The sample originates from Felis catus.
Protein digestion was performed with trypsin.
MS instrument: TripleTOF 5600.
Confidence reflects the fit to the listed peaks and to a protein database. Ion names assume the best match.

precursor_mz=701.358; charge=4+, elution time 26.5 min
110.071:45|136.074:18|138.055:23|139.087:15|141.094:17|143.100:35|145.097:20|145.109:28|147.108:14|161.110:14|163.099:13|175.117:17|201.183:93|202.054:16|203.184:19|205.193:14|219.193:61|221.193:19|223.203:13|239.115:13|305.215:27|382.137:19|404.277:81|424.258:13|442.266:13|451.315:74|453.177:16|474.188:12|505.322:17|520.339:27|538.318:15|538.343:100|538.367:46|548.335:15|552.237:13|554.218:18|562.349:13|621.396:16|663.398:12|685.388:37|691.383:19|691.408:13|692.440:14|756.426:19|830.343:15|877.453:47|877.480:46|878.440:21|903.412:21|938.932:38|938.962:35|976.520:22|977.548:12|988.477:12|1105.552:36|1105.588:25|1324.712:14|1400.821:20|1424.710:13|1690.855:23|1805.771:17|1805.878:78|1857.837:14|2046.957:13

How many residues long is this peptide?
21 amino acid residues.

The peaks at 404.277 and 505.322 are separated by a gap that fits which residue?
Taking the difference yields 101.045, in agreement with threonine (T), residue mass 101.048.

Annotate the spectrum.
m/z 451.315: y_1 +K(itraq8)
m/z 538.343: y_2 +S
m/z 685.388: y_3 +M(ox)
m/z 756.426: y_4 +A
m/z 404.277: b_1 +(itraq8)-V
m/z 505.322: b_2 +T
m/z 562.349: b_3 +G
m/z 691.383: b_4 +E
m/z 877.453: b_6 +AD
m/z 976.520: b_7 +V
m/z 1105.552: b_8 +E
m/z 1424.710: b_11 +FAT
m/z 1690.855: b_13 +HE
m/z 1805.878: b_14 +D
m/z 903.412: b_14++
m/z 938.962: b_15++ +A
m/z 988.477: b_16++ +V
m/z 2046.957: b_17 +A
m/z 520.339: y_2-H2O
m/z 663.398: a_4
m/z 110.071: immonium H

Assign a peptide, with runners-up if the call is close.
(itraq8)-VTGEADVEFATHEDAVAAM(ox)SK(itraq8)
Certainty: 0.99

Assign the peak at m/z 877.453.
That's b_6 at m/z 877.453, in other words the first 6 residues (VTGEAD), charge 1+.

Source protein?
RRM domain-containing protein (HNRNPH1, A0ABI7ZRR1), residues 327 to 347.

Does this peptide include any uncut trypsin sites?
It has none.

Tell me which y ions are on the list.
y1, y2, y3 and y4.